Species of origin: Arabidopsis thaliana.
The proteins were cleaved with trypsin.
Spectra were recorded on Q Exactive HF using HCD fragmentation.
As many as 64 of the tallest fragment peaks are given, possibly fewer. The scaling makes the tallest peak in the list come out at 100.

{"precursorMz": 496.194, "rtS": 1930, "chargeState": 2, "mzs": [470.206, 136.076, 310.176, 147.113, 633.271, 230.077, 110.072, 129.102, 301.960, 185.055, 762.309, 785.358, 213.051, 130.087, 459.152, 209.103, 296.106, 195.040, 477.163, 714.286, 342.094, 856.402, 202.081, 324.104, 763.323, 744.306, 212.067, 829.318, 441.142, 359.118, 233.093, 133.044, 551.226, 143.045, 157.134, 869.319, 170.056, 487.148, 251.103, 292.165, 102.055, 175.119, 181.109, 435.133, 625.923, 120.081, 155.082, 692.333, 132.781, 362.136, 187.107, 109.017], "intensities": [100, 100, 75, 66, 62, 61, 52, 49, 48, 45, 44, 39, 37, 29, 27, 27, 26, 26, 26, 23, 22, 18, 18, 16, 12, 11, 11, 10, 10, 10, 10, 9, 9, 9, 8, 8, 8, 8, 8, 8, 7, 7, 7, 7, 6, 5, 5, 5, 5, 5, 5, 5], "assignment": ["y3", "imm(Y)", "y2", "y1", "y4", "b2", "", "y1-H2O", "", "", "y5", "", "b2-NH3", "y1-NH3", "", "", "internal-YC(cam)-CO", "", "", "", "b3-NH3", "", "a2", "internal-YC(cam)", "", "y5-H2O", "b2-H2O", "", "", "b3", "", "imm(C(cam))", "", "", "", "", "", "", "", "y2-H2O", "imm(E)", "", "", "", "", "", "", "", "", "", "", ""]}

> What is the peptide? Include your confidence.
1. DNEYC(cam)YK, 0.99

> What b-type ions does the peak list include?
b2 and b3.

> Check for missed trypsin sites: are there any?
Zero missed sites.

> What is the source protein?
(thale cress) hypothetical protein (AT9943_LOCUS13678, A0A7G2ERJ0), residues 191 to 197 (other genes whose proteins hold it: 1).

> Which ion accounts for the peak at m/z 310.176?
m/z 310.176 corresponds to y2, i.e. the last 2 residues (YK), charge 1+.